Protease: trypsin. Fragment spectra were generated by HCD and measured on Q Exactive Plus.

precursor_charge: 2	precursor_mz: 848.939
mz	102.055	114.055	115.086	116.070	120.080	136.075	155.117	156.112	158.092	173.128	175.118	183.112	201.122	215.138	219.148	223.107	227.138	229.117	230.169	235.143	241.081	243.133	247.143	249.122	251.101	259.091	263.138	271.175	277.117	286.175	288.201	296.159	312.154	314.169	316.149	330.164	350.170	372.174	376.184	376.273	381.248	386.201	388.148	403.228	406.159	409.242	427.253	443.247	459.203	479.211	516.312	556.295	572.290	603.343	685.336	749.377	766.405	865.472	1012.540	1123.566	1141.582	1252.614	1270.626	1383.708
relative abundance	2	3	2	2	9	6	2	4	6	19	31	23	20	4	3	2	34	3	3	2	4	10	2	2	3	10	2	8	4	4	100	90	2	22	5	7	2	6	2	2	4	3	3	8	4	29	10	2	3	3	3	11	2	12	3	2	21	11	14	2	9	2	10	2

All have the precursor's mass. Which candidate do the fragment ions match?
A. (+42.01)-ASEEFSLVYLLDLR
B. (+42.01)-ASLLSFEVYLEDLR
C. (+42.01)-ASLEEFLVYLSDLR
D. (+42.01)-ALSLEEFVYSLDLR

D, sequence (+42.01)-ALSLEEFVYSLDLR. Compare the matched b and y ions: 5 for A, 8 for B, 9 for C and 17 for D.

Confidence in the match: 99%
Annotated peaks:
102.06	imm. E
114.06	b1
120.08	imm. F
136.08	imm. Y
158.09	y1-NH3
173.13	LS-CO internal
175.12	y1
183.11	LS-H2O internal
201.12	LS internal
215.14	LE-CO internal
219.15	FV-CO internal
223.11	YS-CO internal
227.14	b2
229.12	LD internal
235.14	VY-CO internal
241.08	EE-H2O internal
243.13	LE internal
247.14	FV internal
249.12	EF-CO internal
251.10	YS internal
259.09	EE internal
263.14	VY internal
271.18	y2-NH3
277.12	EF internal
286.18	a3
288.20	y2
296.16	b3-H2O
312.15	SLE-H2O internal
314.17	b3
316.15	SLD internal
330.16	SLE internal
350.17	VYS internal
372.17	LEE internal
376.18	EFV internal
386.20	y3-NH3
388.15	EEF-H2O internal
403.23	y3
406.16	EEF internal
409.24	b4-H2O
427.25	b4
443.25	LSLE internal
459.20	SLEE internal
479.21	YSLD internal
516.31	y4
556.30	b5
603.34	y5
685.34	b6
749.38	y6-NH3
766.41	y6
865.47	y7
1012.54	y8
1123.57	y9-H2O
1141.58	y9
1252.61	y10-H2O
1270.63	y10
1383.71	y11